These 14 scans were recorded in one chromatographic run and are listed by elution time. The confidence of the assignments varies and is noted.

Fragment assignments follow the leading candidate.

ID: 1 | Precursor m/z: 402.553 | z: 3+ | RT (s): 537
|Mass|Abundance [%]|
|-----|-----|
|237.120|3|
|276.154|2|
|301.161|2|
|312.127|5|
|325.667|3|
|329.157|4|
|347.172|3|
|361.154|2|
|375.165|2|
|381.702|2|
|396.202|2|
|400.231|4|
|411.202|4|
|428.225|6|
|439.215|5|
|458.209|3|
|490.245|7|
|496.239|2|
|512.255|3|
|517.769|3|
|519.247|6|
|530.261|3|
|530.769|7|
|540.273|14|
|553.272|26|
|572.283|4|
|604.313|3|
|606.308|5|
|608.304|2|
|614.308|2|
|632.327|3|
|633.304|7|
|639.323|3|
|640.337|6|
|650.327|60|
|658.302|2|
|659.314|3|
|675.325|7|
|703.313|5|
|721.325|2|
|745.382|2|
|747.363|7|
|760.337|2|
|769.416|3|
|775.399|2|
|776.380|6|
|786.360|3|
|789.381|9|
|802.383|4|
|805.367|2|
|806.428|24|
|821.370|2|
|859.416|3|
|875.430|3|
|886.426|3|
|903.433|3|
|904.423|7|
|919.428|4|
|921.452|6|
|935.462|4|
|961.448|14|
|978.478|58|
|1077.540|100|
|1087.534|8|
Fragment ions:
553.272 → y_5
650.327 → y_6 +P
325.667 → y_6²⁺
806.428 → y_7 +R
921.452 → y_8 +D
978.478 → y_9 +G
1077.540 → y_10 +V
633.304 → y_6-NH3
904.423 → y_8-NH3
961.448 → y_9-NH3
329.157 → int(GDR)
375.165 → int(PGGY)
428.225 → int(VGDR)
Best match: KVGDRPGGYTR 98%

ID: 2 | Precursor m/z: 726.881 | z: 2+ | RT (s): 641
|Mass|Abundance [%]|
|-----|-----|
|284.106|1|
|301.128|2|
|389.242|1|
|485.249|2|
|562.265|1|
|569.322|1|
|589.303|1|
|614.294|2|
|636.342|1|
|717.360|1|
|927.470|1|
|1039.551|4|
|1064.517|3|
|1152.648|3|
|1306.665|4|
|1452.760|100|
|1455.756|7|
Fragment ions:
389.242 → y_3 +IEK
1039.551 → y_8
1152.648 → y_9 +L
301.128 → b_2 +YH
485.249 → b_4 +LA
614.294 → b_5 +E
927.470 → b_7 +K(cam)Q
1064.517 → b_8 +H
589.303 → b_9²⁺ +I
1306.665 → b_10 +E
636.342 → y_5-H2O
1452.760 → p
Best match: YHLAEK(cam)QHIEK 70%

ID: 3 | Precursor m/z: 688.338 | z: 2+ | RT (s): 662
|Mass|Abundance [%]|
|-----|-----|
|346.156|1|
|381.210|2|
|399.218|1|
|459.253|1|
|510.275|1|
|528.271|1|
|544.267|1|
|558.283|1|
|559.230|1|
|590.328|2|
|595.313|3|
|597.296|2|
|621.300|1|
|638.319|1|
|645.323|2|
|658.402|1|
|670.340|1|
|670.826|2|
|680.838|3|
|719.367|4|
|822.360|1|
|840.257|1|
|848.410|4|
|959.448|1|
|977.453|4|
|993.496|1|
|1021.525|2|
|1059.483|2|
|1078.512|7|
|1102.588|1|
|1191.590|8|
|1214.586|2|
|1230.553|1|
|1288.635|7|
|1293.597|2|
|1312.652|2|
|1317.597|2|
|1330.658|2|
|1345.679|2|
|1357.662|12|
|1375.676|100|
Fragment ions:
590.328 → y_5
719.367 → y_6 +E
848.410 → y_7 +E
977.453 → y_8 +E
1078.512 → y_9 +T
1191.590 → y_10 +L
1288.635 → y_11 +P
399.218 → b_4
528.271 → b_5 +E
959.448 → y_8-H2O
381.210 → b_4-H2O
1375.676 → p
Best match: SPLTEEEK(cam)NSGK 65%; or SPLTEEEKNSGK(cam) 5%

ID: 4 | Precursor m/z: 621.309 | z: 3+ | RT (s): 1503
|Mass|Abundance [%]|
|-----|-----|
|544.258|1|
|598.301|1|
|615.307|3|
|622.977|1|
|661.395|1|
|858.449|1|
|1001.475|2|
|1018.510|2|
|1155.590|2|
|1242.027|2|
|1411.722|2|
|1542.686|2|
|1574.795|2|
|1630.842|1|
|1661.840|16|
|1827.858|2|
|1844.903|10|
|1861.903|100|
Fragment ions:
661.395 → y_6
1018.510 → y_9 +NQD
1155.590 → y_10 +H
1411.722 → y_12 +KQ
1574.795 → y_13 +Y
1661.840 → y_14 +S
1001.475 → y_9-NH3
615.307 → p-H2O³⁺
1861.903 → p
Best match: AESYKQHNQDLINSSK 90%

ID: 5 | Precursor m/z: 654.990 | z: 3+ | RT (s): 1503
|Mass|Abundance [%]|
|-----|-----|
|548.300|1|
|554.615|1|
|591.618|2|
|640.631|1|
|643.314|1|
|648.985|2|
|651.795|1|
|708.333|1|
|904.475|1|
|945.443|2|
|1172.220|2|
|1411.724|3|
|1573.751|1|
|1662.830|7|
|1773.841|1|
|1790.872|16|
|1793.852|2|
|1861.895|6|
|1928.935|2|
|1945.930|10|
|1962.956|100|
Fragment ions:
548.300 → y_5
904.475 → y_8 +QDL
1411.724 → y_12
554.615 → y_14³⁺ +SY
1790.872 → y_15 +E
1861.895 → y_16 +A
945.443 → b_8
651.795 → b_11²⁺ +NQD
708.333 → b_12²⁺ +L
1773.841 → y_15-NH3
648.985 → p-H2O³⁺
1962.956 → p
Best match: TAESYKQHNQDLINSSK 90%

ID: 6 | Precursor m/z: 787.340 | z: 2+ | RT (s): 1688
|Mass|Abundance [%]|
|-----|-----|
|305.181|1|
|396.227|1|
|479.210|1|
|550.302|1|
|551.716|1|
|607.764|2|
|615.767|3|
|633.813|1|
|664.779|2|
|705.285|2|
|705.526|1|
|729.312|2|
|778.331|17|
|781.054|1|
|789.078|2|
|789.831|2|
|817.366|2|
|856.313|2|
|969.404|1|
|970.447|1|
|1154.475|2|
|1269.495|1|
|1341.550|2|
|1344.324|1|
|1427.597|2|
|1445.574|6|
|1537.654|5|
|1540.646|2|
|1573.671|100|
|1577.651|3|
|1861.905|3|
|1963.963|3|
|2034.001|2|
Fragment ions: none
Best match: no reliable match

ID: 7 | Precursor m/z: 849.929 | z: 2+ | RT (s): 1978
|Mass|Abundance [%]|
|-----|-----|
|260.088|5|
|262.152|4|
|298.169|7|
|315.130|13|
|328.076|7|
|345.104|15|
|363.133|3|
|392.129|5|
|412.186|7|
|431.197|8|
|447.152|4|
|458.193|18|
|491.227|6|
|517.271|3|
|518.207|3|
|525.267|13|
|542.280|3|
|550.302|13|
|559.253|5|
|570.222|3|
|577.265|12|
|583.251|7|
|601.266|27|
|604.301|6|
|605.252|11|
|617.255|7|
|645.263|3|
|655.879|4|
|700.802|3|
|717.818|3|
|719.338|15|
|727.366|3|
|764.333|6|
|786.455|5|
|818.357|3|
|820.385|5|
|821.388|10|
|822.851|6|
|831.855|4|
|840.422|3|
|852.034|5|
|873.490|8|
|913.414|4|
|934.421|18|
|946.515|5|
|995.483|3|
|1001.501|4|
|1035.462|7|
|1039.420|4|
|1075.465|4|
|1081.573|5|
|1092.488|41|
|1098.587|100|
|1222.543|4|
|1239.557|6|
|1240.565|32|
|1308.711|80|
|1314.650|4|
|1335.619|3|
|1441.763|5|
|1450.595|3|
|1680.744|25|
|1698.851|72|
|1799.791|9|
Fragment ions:
517.271 → y_5
786.455 → y_8 +VAV
873.490 → y_9 +S
1098.587 → y_12 +PGA
1308.711 → y_14 +PL
260.088 → b_3 +SDG
601.266 → b_6 +MPL
913.414 → b_10
1081.573 → y_12-NH3
583.251 → b_6-H2O
1698.851 → p
Best match: SDGMPLPGASVAVQGGQK 80%

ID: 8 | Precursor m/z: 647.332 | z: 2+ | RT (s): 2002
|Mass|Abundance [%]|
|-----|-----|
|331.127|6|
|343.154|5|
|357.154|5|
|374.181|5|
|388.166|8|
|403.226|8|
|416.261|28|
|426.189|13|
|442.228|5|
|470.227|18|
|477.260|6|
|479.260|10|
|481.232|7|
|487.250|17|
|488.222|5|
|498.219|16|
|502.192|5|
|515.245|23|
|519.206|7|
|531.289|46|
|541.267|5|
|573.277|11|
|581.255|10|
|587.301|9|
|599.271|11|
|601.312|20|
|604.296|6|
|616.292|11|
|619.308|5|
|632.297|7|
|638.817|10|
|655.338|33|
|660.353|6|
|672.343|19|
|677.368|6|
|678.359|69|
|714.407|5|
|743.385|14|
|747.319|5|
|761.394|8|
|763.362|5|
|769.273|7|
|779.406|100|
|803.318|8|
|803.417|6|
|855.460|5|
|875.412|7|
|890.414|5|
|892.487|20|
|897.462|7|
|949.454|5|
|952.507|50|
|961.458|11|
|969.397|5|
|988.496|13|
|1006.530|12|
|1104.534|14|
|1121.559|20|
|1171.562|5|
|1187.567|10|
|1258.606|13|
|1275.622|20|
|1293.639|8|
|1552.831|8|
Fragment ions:
416.261 → y_4
531.289 → y_5 +N(deam)
678.359 → y_6 +F
779.406 → y_7 +T
892.487 → y_8 +L
1006.530 → y_9 +N
1121.559 → y_10 +D
515.245 → b_5
616.292 → b_6 +T
763.362 → b_7 +F
761.394 → y_7-H2O
1104.534 → y_10-NH3
498.219 → b_5-NH3
599.271 → b_6-NH3
487.250 → a_5
638.817 → p-NH3²⁺
1293.639 → p
331.127 → int(TDN)
Best match: ATDNLTFN(deam)AGLR 99%

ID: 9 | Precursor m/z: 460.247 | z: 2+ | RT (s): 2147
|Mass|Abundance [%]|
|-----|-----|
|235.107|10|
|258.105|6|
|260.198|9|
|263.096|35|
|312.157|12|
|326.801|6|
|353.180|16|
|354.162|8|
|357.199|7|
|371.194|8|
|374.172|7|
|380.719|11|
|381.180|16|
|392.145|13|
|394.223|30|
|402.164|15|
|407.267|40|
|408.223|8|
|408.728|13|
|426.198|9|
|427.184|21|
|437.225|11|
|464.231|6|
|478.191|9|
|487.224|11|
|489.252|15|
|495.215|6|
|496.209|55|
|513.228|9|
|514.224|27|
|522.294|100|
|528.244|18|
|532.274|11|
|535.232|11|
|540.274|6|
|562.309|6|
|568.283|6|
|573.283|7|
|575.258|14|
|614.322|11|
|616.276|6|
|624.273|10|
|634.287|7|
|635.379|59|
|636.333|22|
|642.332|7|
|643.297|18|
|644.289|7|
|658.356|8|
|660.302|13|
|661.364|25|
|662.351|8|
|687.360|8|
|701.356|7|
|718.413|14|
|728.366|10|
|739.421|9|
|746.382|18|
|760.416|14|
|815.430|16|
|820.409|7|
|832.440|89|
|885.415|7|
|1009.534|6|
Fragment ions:
260.198 → y_2 +LK
407.267 → y_3 +F
522.294 → y_4 +D
635.379 → y_5 +L
718.413 → y_6 +T(-h2o)
513.228 → b_5
660.302 → b_6 +F
815.430 → y_7-NH3
408.223 → y_7-NH3²⁺
381.180 → b_4-NH3
496.209 → b_5-NH3
312.157 → int(T(-h2o)LD)
426.198 → int(NT(-h2o)LD)
Best match: SNT(-h2o)LDFLK 90%

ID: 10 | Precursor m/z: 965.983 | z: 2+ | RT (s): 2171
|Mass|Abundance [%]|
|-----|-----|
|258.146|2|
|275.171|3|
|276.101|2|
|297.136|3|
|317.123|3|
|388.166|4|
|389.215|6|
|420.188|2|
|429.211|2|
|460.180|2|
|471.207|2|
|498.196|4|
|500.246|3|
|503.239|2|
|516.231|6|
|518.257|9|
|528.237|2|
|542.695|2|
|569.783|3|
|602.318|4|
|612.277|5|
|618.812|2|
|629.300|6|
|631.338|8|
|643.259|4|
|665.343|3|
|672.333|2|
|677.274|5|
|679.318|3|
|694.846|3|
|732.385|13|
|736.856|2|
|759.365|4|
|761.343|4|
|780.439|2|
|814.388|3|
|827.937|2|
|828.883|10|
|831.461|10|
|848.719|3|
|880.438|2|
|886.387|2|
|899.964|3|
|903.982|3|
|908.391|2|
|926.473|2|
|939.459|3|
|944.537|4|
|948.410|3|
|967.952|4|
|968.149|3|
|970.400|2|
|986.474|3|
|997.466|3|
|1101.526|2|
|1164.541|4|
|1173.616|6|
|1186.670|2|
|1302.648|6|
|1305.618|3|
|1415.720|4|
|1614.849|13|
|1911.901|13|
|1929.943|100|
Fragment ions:
275.171 → y_2 +QK
389.215 → y_3 +N
518.257 → y_4 +E
631.338 → y_5 +I
732.385 → y_6 +T
831.461 → y_7 +V
944.537 → y_8 +L
1173.616 → y_10 +NN(deam)
1302.648 → y_11 +E
1415.720 → y_12 +I
1614.849 → y_14 +AQ
317.123 → b_3 +NAM
388.166 → b_4 +A
516.231 → b_5 +Q
629.300 → b_6 +I
258.146 → y_2-NH3
500.246 → y_4-H2O
899.964 → y_16-H2O²⁺
612.277 → b_6-NH3
970.400 → b_9-NH3
Best match: NAMAQIENN(deam)LVTIENQK 70%; or NAMAQIEN(deam)NLVTIENQK 25%

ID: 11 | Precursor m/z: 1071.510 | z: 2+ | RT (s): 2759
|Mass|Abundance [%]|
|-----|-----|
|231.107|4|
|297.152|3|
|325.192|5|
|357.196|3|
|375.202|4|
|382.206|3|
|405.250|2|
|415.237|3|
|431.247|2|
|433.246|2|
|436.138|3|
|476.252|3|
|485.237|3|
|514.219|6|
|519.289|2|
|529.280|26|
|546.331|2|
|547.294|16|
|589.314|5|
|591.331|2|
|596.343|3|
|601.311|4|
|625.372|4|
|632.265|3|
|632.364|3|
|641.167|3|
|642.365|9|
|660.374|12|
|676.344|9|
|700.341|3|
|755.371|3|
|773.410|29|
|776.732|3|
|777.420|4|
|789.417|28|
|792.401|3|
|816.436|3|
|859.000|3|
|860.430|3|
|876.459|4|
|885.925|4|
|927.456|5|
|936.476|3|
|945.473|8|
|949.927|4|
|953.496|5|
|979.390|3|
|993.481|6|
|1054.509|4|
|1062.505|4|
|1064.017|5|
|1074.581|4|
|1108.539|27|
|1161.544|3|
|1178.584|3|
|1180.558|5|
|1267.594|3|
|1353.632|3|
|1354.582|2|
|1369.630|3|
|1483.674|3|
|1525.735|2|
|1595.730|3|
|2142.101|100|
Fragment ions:
589.314 → y_5
676.344 → y_6 +S
773.410 → y_7 +P
936.476 → y_8 +Y
993.481 → y_9 +G
1353.632 → y_13
1595.730 → y_15 +IE
375.202 → b_3 +NIF
476.252 → b_4 +T
547.294 → b_5 +A
660.374 → b_6 +I
789.417 → b_7 +E
876.459 → b_8 +S
1369.630 → b_13
1161.544 → y_11-H2O
357.196 → b_3-H2O
529.280 → b_5-H2O
642.365 → b_6-H2O
945.473 → b_9-H2O
1062.505 → p-H2O²⁺
433.246 → int(IFTA)
514.219 → int(PSEEA)
Best match: NIFTAIESSAN(deam)GYPSEEAIK 90%

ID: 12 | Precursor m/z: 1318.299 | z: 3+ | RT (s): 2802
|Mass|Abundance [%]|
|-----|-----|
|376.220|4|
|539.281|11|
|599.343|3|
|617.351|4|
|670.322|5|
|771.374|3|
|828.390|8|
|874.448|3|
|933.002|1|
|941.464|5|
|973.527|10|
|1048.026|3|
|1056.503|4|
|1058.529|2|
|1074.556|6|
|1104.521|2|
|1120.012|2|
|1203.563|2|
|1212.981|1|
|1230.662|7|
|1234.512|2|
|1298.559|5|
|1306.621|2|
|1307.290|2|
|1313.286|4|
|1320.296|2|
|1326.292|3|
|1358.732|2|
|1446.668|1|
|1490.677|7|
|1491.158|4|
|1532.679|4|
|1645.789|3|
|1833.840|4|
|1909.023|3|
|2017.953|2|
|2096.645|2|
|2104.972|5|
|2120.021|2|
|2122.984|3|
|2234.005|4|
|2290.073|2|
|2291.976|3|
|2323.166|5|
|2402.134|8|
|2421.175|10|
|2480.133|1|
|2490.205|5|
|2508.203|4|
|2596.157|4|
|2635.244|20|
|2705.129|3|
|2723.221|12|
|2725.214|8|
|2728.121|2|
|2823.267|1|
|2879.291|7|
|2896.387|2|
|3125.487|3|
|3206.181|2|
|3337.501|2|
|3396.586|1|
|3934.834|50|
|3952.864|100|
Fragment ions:
376.220 → y_3 +QTK
539.281 → y_4 +Y
670.322 → y_5 +M
771.374 → y_6 +T
828.390 → y_7 +G
941.464 → y_8 +L
1056.503 → y_9 +D
1203.563 → y_10 +F
1532.679 → y_14
1645.789 → y_15 +L
1833.840 → y_17 +ST
2480.133 → y_24
2723.221 → y_26 +QN(deam)
2879.291 → y_28 +GV
1490.677 → y_29²⁺ +T
617.351 → b_6
874.448 → b_8 +EQ
973.527 → b_9 +V
1074.556 → b_10 +T
1230.662 → b_12 +GV
1358.732 → b_13 +Q
2120.021 → b_21
2421.175 → b_24 +STL
2508.203 → b_25 +S
3125.487 → b_31
599.343 → b_6-H2O
2290.073 → b_23-H2O
2490.205 → b_25-H2O
3396.586 → b_34-H2O
3952.864 → p
Best match: ITTTSIEQVTGVQN(deam)GTSESNASTLSGANFDLGTMYQTK 80%; or ITTTSIEQVTGVQNGTSESN(deam)ASTLSGANFDLGTMYQTK 5%

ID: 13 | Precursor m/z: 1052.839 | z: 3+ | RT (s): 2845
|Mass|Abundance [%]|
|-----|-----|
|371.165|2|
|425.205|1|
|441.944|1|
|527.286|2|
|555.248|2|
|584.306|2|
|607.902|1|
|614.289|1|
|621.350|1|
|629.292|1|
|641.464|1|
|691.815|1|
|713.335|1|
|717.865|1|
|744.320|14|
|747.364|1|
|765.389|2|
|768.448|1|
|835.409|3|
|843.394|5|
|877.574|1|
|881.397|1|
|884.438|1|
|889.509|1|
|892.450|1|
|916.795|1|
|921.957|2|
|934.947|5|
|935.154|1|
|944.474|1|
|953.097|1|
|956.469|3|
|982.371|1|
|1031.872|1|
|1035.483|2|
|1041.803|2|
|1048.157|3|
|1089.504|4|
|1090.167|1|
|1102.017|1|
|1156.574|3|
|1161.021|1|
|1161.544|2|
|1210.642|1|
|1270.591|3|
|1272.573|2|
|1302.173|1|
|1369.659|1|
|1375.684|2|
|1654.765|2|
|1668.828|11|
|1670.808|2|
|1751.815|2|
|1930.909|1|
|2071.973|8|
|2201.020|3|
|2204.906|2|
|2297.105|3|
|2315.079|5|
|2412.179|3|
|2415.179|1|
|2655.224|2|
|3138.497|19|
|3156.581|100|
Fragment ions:
425.205 → y_3 +DYK
629.292 → y_5 +GF
744.320 → y_6 +N(deam)
843.394 → y_7 +V
956.469 → y_8 +L
1156.574 → y_10 +AE
1270.591 → y_11 +N
1369.659 → y_12 +V
1668.828 → y_15 +PTT
1161.021 → y_20²⁺
765.389 → b_8
2071.973 → b_20
2201.020 → b_21 +E
555.248 → y_4-NH3
747.364 → b_8-H2O
2297.105 → b_22-NH3
584.306 → int(PTTVNA)
Best match: IGYTGTTAAYNNFNPTTVNAELVN(deam)GFDYK 90%

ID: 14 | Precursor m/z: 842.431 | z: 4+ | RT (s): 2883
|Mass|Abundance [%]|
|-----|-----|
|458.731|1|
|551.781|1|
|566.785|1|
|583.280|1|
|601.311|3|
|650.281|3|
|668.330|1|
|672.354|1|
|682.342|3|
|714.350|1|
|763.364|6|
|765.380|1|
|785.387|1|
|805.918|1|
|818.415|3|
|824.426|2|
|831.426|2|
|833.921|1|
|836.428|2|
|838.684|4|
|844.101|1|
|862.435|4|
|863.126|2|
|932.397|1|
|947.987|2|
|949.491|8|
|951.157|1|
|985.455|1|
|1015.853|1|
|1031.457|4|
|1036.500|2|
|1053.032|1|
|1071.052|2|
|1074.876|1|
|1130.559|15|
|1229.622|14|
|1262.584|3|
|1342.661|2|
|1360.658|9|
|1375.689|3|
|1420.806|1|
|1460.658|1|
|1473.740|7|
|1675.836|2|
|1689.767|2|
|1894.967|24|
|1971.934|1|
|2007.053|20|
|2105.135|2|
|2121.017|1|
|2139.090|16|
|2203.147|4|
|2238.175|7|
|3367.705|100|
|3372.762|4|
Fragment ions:
1262.584 → y_11
1375.689 → y_12 +L
2007.053 → y_18
458.731 → b_8²⁺
1130.559 → b_10 +DV
1229.622 → b_11 +V
1360.658 → b_12 +M
1473.740 → b_13 +L
1894.967 → b_17
947.987 → b_17²⁺
1053.032 → b_19²⁺ +PL
2121.017 → y_19-NH3
1342.661 → b_12-H2O
Best match: VPQNYKDADVVMLGNLHPLVQ(-nh3)SSVLDQM(ox)EK 15%; or VPQNYKDADVVMLGNLHPLVQSSVLDQ(-nh3)M(ox)EK 15%

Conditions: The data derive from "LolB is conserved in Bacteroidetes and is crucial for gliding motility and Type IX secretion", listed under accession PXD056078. The sample analysed here came from Flavobacterium johnsoniae. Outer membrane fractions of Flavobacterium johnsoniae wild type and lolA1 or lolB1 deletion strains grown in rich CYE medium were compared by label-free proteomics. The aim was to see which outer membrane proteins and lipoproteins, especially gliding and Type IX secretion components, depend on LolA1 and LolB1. Digest: trypsin. The mass spectrometer used for acquisition was timsTOF Pro.